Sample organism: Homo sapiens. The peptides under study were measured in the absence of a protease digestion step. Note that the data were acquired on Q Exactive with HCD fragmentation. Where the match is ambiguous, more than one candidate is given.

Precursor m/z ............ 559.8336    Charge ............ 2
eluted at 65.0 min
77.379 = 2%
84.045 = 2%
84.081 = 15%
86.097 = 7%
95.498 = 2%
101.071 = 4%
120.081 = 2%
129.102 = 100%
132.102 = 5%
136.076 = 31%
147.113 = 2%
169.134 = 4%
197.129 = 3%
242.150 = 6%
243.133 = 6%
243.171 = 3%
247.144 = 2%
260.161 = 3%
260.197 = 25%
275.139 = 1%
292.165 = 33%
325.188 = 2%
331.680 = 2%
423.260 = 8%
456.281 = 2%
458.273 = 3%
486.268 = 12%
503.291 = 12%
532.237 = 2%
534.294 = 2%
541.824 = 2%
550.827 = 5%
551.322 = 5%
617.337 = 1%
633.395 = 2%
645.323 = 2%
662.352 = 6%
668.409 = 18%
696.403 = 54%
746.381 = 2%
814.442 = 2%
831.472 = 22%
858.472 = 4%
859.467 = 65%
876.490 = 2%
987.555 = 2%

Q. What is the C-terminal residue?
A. Leucine or isoleucine (L/I)

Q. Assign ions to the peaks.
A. {"859.467": "b7", "696.403": "b6", "292.165": "b5(2+)", "136.076": "imm Y", "260.197": "y2", "831.472": "a7", "668.409": "a6", "84.081": "imm K-NH3", "486.268": "b4", "423.260": "y3", "86.097": "imm L/I", "551.322": "p-NH3(2+)", "132.102": "y1", "550.827": "p-H2O(2+)", "243.171": "y2-NH3", "260.161": "y4-NH3(2+)", "458.273": "a4", "84.045": "imm E-H2O", "987.555": "b8", "633.395": "y5"}

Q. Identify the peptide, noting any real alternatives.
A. RESLPIYKL
Estimated probability: 99%

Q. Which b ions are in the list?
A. b4, b5, b6, b7 and b8.

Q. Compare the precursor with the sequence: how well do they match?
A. The m/z should be 559.8320 in theory, so the error is +2.8 ppm.